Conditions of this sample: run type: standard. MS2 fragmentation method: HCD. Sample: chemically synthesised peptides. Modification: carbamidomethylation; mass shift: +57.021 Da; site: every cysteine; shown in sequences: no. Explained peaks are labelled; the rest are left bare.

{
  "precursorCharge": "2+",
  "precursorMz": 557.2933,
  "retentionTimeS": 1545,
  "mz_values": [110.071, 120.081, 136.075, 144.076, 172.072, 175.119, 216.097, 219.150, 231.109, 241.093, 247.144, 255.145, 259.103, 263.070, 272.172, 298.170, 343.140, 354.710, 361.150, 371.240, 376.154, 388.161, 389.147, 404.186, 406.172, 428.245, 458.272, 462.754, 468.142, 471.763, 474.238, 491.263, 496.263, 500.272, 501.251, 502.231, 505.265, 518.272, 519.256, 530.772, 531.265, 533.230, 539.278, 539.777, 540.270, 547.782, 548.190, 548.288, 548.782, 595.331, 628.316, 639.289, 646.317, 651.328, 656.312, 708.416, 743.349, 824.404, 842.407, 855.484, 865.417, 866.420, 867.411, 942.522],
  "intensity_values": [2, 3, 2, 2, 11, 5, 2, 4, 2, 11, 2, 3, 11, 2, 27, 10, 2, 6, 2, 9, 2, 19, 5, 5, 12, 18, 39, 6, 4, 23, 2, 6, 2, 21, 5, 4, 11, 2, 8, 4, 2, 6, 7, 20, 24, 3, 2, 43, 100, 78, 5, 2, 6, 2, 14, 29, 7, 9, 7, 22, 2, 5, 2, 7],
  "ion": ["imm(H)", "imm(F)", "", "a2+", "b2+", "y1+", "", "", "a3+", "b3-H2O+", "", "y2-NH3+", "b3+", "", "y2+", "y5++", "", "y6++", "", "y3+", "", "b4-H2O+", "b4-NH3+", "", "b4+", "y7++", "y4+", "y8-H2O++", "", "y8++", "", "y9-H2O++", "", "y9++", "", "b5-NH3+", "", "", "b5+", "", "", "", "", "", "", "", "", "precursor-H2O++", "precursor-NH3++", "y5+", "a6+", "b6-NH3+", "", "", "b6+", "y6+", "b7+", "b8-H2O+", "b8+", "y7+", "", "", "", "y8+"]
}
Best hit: NGSFIHSVPR (near certain, 99%)
PTMs: none
Formula: C49H76N16O14
Intensity explained: 82%
Bonds covered: 9 of 9